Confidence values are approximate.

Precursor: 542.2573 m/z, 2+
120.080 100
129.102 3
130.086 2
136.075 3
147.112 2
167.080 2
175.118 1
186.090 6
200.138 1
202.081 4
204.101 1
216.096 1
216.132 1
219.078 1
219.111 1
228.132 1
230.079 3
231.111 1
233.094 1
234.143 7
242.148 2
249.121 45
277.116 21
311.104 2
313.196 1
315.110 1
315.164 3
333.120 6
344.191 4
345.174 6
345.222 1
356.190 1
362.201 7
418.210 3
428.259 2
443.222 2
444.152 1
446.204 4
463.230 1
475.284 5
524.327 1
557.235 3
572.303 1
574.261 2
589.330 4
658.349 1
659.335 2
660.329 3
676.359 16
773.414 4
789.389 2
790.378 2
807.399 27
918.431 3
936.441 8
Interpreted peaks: 120.08 immonium F, 249.12 a2, 807.40 y7, 277.12 b2, 676.36 y6, 936.44 y8, 234.14 y2, 362.20 y3, 345.17 y3-NH3, 333.12 internal-MSN, 475.28 y4, 344.19 y3-H2O, 589.33 y5, 446.20 internal-MSNL, 202.08 internal-SN, 315.16 internal-SNL, 129.10 y1-H2O, 918.43 y8-H2O, 147.11 y1, 789.39 y7-H2O, 790.38 y7-NH3, 130.09 y1-NH3, 443.22 internal-SNLQ, 659.34 y6-NH3, 242.15 internal-LQ, 315.11 internal-MSN-H2O, 219.08 internal-MS, 216.13 y2-H2O, 200.14 internal-NL-CO, 658.35 y6-H2O, 216.10 internal-QS, 356.19 internal-NLQ, 228.13 internal-NL, 572.30 y5-NH3
Best candidate: FEMSNLQSK - high
Modified residues: none
Molecular formula: C46H74N12O16S
Matched intensity: 87%
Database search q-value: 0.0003
Precursor neutral mass: 1082.500 Da
Peptide ends: one end was not made by the enzyme
Stretches of unproven order: none

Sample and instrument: Sampled organism(s): Mus musculus. Conditions of this sample: strain: C57BL/6J; material: quadriceps muscle; extract: multiplexed kinase inhibitor bead enrichment. The peptides come from proteins digested with trypsin. For these measurements the instrument was Q Exactive HF and fragmentation was done by HCD.